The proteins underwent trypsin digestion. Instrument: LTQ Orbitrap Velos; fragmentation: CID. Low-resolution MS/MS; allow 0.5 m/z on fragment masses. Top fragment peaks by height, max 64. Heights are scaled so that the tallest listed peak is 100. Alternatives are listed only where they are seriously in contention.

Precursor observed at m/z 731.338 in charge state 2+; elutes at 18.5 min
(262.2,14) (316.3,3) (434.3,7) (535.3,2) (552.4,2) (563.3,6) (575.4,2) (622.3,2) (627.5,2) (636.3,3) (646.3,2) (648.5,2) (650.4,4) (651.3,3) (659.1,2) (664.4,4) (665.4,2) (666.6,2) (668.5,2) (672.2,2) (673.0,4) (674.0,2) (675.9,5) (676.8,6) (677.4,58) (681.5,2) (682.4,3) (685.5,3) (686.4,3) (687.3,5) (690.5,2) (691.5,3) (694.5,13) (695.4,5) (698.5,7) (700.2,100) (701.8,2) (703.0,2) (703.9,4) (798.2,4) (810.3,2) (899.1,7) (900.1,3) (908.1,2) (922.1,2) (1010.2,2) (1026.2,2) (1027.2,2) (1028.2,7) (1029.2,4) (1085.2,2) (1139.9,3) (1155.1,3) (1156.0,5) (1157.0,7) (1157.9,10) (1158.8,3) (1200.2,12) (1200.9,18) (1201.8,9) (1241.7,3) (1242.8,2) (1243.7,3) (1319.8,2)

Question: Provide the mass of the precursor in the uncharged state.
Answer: A neutral mass of 1460.661 Da follows from (m/z − 1.00728) × 2.

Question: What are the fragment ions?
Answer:
  262.2 y2 +SR
  434.3 b1 +[+304.2054]-E
  563.3 b2 +E
  664.4 b3 +T
  1200.9 b8
  694.5 y6-NH3
  646.3 b3-H2O
  535.3 a2
  665.4 b3 iso1
  695.4 y6-NH3 iso1
  1201.8 b8 iso1

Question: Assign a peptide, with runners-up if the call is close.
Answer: [+304.2054]-EETSGNYDSR, probability 99%

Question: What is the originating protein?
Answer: Protein diaphanous homolog 1 (Diaph1, F1M775, Rattus norvegicus), residues 203 to 212; the same sequence is also encoded elsewhere (other genes: 1).

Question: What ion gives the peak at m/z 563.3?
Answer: m/z 563.3: b2, the first 2 residues (EE), charge 1+.